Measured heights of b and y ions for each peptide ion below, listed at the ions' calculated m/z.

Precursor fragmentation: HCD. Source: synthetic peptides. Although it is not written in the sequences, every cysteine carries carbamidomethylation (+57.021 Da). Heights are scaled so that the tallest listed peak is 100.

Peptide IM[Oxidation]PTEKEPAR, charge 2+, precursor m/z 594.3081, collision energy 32
	175.119:5 (y1)
	261.127:20 (b2)
	343.209:8 (y3)
	415.722:6 (y7^2)
	464.248:63 (y8^2)
	472.251:4 (y4)
	537.766:22 (y9^2)
	600.346:7 (y5)
	729.389:4 (y6)
	927.489:100 (y8)

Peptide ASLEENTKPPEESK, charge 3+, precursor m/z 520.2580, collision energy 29
	147.113:10 (y1)
	159.076:28 (b2)
	234.145:12 (y2)
	272.160:2 (b3)
	343.671:9 (y6^2)
	363.187:2 (y3)
	401.203:2 (b4)
	458.243:3 (y8^2)
	515.264:9 (y9^2)
	579.786:30 (y10^2)
	589.283:9 (y5)
	644.307:87 (y11^2)
	686.336:45 (y6)
	700.849:100 (y12^2)
	744.365:54 (y13^2)
	814.430:4 (y7)
	915.478:3 (y8)
	1158.564:2 (y10)

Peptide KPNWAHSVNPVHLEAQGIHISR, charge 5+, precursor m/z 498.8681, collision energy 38
	175.119:59 (y1)
	226.155:19 (b2)
	256.651:60 (y4^2)
	262.151:44 (y2)
	367.690:22 (b6^2)
	375.235:75 (y3)
	411.206:18 (b7^2)
	420.898:20 (y11^3)
	512.294:100 (y4)
	517.762:59 (b9^2)
	562.315:12 (y10^2)
	597.314:25 (b5)
	625.378:11 (y5)
	630.844:53 (y11^2)
	682.399:44 (y6)
	810.458:23 (y7)
	881.495:42 (y8)
	1010.538:45 (y9)
	1123.622:37 (y10)
	1260.681:11 (y11)

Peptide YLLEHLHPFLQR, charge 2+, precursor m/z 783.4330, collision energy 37
	175.119:21 (y1)
	277.155:45 (b2)
	303.178:7 (y2)
	390.239:6 (b3)
	416.262:5 (y3)
	502.272:1 (b8^2)
	519.281:3 (b4)
	524.296:8 (y8^2)
	563.330:7 (y4)
	588.817:2 (y9^2)
	645.359:4 (y10^2)
	656.340:17 (b5)
	660.383:100 (y5)
	701.901:2 (y11^2)
	769.424:12 (b6)
	797.442:72 (y6)
	906.483:5 (b7)
	910.526:36 (y7)
	1047.585:22 (y8)
	1176.627:13 (y9)
	1289.711:8 (y10)

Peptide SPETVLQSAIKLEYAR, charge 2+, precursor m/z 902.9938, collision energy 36
	175.119:31 (y1)
	185.092:50 (b2)
	314.135:46 (b3)
	409.219:28 (y3)
	415.182:50 (b4)
	514.251:20 (b5)
	538.262:23 (y4)
	627.335:6 (b6)
	651.346:28 (y5)
	779.441:34 (y6)
	892.525:34 (y7)
	963.562:32 (y8)
	1050.594:93 (y9)
	1178.653:75 (y10)
	1291.737:100 (y11)
	1390.805:10 (y12)
	1491.853:11 (y13)

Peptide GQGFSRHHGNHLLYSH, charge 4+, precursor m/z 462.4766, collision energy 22
	156.077:7 (y1)
	186.087:11 (b2)
	243.109:4 (y2)
	316.674:3 (y5^2)
	359.846:4 (y9^3)
	385.203:1 (y6^2)
	385.688:1 (b7^2)
	405.855:4 (b11^3)
	406.172:6 (y3)
	443.550:4 (b12^3)
	454.218:18 (b8^2)
	470.735:3 (y8^2)
	481.245:2 (b13^3)
	486.576:4 (y12^3)
	519.256:15 (y4)
	535.599:6 (y13^3)
	539.265:3 (y9^2)
	539.750:2 (b10^2)
	554.606:100 (y14^3)
	564.610:1 (b15^3)
	608.279:18 (b11^2)
	632.340:2 (y5)
	664.821:1 (b12^2)
	770.369:2 (b7)

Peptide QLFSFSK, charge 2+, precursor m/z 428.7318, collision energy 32
	147.113:40 (y1)
	234.145:78 (y2)
	242.150:4 (b2)
	308.160:8 (y5^2)
	381.213:46 (y3)
	468.245:100 (y4)
	615.314:91 (y5)
	710.351:2 (b6)
	728.398:9 (y6)

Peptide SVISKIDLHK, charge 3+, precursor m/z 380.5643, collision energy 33
	147.113:63 (y1)
	187.108:45 (b2)
	258.163:4 (b5^2)
	284.172:67 (y2)
	377.235:18 (y6^2)
	397.256:48 (y3)
	420.751:56 (y7^2)
	477.293:18 (y8^2)
	512.283:50 (y4)
	625.367:100 (y5)
	753.462:40 (y6)
	840.494:81 (y7)
	856.514:16 (b8)